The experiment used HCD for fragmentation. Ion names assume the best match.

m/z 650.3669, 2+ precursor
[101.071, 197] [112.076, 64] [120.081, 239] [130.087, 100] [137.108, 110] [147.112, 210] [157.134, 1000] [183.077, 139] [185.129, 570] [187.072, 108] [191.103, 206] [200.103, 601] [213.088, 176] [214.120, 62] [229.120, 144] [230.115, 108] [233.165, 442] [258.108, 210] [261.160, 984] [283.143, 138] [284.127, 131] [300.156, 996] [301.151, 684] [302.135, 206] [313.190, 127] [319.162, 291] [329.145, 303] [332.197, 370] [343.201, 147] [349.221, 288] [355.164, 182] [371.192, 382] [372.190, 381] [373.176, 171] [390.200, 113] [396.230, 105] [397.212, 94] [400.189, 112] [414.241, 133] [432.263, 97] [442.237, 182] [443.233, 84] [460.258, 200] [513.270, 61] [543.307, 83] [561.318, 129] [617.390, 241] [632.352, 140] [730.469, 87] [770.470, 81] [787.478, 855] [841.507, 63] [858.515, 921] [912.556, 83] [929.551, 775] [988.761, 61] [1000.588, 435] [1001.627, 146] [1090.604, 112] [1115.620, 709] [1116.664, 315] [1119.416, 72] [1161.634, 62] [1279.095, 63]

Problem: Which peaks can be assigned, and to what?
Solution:
130.087	y1-NH3
147.112	y1
157.134	a2
185.129	b2
187.072	internal DA
200.103	internal AAG
214.120	internal NV
229.120	internal LD
258.108	internal DAA
300.156	b3
329.145	internal DAAA
343.201	y3-NH3
371.192	b4
513.270	b6
787.478	y7
858.515	y8
929.551	y9
1000.588	y10
1115.620	y11

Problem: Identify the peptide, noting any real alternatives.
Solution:
  ALDAAAGITRNVK 90%

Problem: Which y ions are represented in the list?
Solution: y1, y7, y8, y9, y10 and y11.

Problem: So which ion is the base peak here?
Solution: m/z 157.134 is due to a2, that is, the first 2 residues (AL), charge 1+, minus CO.

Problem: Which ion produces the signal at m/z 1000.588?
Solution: The peak at m/z 1000.588 comes from y10, that is, the last 10 residues (AAAGITRNVK), charge 1+.

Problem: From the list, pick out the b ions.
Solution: b2, b3, b4 and b6.